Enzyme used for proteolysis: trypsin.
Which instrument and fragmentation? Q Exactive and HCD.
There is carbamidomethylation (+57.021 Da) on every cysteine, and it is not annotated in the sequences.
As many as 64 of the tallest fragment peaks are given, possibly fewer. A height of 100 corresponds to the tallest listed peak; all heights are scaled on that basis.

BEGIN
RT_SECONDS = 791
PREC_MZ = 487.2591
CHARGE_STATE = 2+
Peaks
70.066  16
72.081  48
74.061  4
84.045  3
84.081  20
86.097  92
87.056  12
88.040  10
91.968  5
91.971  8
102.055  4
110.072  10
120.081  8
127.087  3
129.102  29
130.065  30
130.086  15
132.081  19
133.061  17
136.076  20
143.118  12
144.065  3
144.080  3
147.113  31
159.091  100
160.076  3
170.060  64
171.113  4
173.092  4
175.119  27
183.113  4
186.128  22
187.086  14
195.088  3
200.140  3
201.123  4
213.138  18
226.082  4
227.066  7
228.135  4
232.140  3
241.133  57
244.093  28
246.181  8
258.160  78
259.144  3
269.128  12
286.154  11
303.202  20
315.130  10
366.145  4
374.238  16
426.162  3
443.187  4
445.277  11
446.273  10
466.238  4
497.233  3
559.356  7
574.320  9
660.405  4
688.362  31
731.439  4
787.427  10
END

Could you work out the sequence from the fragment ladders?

For the precursor at m/z 487.2591 in charge state 2+, the neutral mass is 972.504 Da.

y ladder from the C-terminus, baseline water + proton = 19.018:
y1 147.113: +128.095 = K
y2 246.181: +99.068 = V
y3 303.202: +57.021 = G
y4 374.238: +71.036 = A
y5 445.277: +71.039 = A
y6 574.320: +129.043 = E
y7 688.362: +114.042 = N
y8 787.427: +99.065 = V
Last y -> MH+ (whole peptide): 186.08 = W

The spectrum matches WVNEAAGVK, whose calculated mass is 972.503 Da.

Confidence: 0.99
Peaks accounted for: y1 +K (147.11), y2 +V (246.18), y3 +G (303.20), y4 +A (374.24), y5 +A (445.28), y6 +E (574.32), y7 +N (688.36), y8 +V (787.43), b2 +WV (286.15), y1-H2O (129.10), y1-NH3 (130.09), a2 (258.16), int. AGV (228.14), int. NEA (315.13), V immonium (72.08), E-H2O immonium (84.05), K-NH3 immonium (84.08), N immonium (87.06), E immonium (102.06), W immonium (159.09)